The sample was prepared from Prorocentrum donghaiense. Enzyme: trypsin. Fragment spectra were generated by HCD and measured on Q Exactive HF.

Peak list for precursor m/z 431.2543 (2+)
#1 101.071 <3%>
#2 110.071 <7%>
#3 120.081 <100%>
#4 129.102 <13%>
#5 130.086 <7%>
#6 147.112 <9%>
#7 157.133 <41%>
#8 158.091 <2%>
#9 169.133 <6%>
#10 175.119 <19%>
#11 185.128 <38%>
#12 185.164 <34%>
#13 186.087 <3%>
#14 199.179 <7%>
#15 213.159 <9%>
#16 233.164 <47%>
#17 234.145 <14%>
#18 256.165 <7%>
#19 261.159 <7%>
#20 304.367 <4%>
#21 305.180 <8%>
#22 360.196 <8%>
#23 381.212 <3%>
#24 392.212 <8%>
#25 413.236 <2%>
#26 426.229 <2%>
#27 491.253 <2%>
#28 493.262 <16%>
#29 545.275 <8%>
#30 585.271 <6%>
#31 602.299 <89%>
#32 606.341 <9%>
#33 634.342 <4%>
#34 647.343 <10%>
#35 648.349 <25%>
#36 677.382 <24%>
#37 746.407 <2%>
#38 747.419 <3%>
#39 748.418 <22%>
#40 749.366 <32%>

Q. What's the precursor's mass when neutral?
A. 860.494 Da, found by subtracting 1.00728 from the m/z and multiplying the difference by 2.

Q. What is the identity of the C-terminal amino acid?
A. Lysine, i.e. K.

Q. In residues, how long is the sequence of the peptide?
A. 9 amino acid residues.

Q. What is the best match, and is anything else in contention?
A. LAAITGTSK
Reliability: secure

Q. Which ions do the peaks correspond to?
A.
157.133 a2
185.128 b2
677.382 y7
748.418 y8
493.262 y5
234.145 y2
129.102 y1-H2O
147.112 y1
606.341 y6
392.212 y4
130.086 y1-NH3
256.165 b3

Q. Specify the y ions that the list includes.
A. y1, y2, y4, y5, y6, y7 and y8.

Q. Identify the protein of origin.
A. Autophagy protein 5 (PCOR1329_LOCUS34088, A0ABN9SZJ2, Prorocentrum cordatum), residues 352 to 360.

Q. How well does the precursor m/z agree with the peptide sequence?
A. The error is -3.1 ppm, given a calculated m/z of 431.2556.

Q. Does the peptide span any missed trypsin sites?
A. No site was missed.